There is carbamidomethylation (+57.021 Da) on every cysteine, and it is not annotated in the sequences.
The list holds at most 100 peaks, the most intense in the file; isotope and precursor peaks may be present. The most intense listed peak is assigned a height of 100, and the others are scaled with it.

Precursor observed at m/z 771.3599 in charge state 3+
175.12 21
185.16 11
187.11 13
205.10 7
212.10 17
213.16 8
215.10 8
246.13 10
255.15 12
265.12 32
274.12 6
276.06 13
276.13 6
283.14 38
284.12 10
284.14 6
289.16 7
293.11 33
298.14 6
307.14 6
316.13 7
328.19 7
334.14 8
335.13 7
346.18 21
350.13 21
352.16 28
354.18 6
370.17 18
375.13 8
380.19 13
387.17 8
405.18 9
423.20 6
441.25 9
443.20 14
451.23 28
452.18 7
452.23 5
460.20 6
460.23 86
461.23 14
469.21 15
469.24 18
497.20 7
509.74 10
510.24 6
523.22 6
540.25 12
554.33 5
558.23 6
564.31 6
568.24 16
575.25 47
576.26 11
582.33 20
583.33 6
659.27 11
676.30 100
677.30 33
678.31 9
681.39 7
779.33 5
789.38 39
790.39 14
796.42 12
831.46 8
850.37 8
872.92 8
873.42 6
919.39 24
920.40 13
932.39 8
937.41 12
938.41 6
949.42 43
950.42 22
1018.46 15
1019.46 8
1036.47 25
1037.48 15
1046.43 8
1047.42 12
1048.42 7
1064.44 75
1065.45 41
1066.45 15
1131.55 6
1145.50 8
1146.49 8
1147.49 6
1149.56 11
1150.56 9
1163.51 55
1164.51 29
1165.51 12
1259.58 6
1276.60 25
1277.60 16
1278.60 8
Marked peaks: 175.12 = y1, 289.16 = y2, 346.18 = y3, 460.23 = y4, 575.25 = y5, 676.30 = y6, 789.38 = y7, 949.42 = y8, 1064.44 = y9, 1163.51 = y10, 1276.60 = y11, 872.92 = y17 2+, 293.11 = b2, 350.13 = b3, 497.20 = b4, 568.24 = b5, 779.33 = b8, 850.37 = b9, 937.41 = b10, 1036.47 = b11, 1149.56 = b12, 443.20 = y4-NH3, 558.23 = y5-NH3, 659.27 = y6-NH3, 932.39 = y8-NH3, 1046.43 = y9-H2O, 1047.42 = y9-NH3, 1145.50 = y10-H2O, 1146.49 = y10-NH3, 1259.58 = y11-NH3, 919.39 = b10-H2O, 1018.46 = b11-H2O, 1131.55 = b12-H2O, 265.12 = a2, 469.21 = a4, 540.25 = a5, 185.16 = int. VI-CO, 187.11 = int. SV, 205.10 = int. GF, 212.10 = int. PGG, 213.16 = int. VI, 215.10 = int. VD, 246.13 = int. CL-CO, 274.12 = int. CL, 276.06 = int. DC, 276.13 = int. GFA, 283.14 = int. APGG, 316.13 = int. EGF-H2O, 328.19 = int. IVD, 334.14 = int. EGF, 370.17 = int. PGGAS, 375.13 = int. VDC, 405.18 = int. EGFA, 469.24 = int. PGGASV, 284.14 = int. APGG isotope, 461.23 = y4 isotope, 576.26 = y5 isotope, 677.30 = y6 isotope, 678.31 = y6 2nd isotope, 790.39 = y7 isotope, 873.42 = y17 2+ isotope, 920.40 = b10-H2O isotope, 938.41 = b10 isotope, 950.42 = y8 isotope, 1019.46 = b11-H2O isotope, 1037.48 = b11 isotope, 1048.42 = y9-NH3 isotope, 1065.45 = y9 isotope, 1066.45 = y9 2nd isotope, 1147.49 = y10-NH3 isotope, 1150.56 = b12 isotope, 1164.51 = y10 isotope, 1165.51 = y10 2nd isotope, 1277.60 = y11 isotope, 1278.60 = y11 2nd isotope
ID: YEGFAPGGASVIVDCLTDNGNR (confidence 99%)
Mods: only the fixed ones; Elemental formula: C98H150N28O35S; Precursor error: +1.7 ppm; Bond coverage: 18 of 21; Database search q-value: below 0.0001; Protein match: Probable transcriptional regulatory protein VSAL_II0141 (VSAL_II0141, B6EQC3); Organism: Aliivibrio salmonicida; Observed mass: 2311.058 Da

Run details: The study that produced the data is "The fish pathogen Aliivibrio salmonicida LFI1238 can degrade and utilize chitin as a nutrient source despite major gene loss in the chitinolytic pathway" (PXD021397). Organism: Aliivibrio salmonicida LFI1238. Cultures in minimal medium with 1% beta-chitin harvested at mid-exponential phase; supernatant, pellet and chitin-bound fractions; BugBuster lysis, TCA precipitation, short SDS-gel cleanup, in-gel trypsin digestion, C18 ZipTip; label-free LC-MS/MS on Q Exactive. The protease used was trypsin. Acquisition: HCD on Q Exactive.